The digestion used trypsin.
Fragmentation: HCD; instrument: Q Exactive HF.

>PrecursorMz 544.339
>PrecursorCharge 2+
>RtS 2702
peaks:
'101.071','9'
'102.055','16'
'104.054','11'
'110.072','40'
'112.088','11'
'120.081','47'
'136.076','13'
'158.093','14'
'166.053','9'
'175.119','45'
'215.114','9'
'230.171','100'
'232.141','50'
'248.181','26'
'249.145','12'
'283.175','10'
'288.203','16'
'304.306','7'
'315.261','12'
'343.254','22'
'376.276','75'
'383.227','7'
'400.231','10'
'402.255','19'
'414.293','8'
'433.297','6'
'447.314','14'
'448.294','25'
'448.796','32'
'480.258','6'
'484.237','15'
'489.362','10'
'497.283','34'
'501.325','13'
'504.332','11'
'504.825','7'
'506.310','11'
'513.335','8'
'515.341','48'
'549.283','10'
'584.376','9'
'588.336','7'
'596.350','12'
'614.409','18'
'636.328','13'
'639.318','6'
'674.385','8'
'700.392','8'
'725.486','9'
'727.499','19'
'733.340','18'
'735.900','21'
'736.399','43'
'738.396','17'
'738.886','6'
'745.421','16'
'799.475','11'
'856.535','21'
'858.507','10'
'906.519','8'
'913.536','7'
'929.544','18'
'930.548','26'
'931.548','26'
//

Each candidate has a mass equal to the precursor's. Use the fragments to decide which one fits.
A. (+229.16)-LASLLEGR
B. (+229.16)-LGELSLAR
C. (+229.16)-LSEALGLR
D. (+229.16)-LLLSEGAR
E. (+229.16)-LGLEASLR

A, which is (+229.16)-LASLLEGR.

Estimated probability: 0.99
Fragment annotation: E immonium at 102.055 | R-NH3 immonium at 112.088 | y1-NH3 at 158.093 | y1 at 175.119 | y2-NH3 at 215.114 | whole tag at 230.171 | y2 at 232.141 | a1 at 315.261 | b1 at 343.254 | b2 at 414.293 | b3 at 501.325 | b4 at 614.409 | y6 at 674.385 | b5 at 727.499 | y7 at 745.421 | b6 at 856.535